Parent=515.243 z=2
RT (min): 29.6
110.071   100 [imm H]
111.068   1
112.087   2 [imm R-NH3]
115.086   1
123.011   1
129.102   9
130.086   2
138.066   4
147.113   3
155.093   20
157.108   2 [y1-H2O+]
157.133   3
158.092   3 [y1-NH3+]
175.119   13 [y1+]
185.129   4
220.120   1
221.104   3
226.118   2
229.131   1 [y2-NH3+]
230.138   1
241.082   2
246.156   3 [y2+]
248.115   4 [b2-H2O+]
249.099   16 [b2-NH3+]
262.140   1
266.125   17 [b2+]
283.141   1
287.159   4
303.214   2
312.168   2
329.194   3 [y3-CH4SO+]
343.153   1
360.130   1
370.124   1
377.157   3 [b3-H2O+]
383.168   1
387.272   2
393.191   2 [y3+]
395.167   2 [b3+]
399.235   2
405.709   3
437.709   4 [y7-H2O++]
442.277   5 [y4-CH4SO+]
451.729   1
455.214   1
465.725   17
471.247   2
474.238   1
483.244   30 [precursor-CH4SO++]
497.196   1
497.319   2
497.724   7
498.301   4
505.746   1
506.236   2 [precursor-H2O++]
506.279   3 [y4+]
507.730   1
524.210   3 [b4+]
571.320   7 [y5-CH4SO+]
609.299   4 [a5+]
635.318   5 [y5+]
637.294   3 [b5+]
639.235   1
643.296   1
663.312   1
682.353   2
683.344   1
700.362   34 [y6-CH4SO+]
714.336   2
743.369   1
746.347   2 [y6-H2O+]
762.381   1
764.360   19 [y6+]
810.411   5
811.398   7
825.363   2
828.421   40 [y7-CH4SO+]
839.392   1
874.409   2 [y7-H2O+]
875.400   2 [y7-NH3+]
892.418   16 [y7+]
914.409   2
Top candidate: HQEEIM[Oxidation]AR
Match probability: 99%
Calculated mass: 1028.4709 Da
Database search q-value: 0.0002
Precursor neutral mass: 1028.471 Da
Residues whose order the peaks leave open: none

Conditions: Peptides were generated by digestion with trypsin. Tandem mass spectra were obtained on Orbitrap Exploris 480 by means of HCD fragmentation.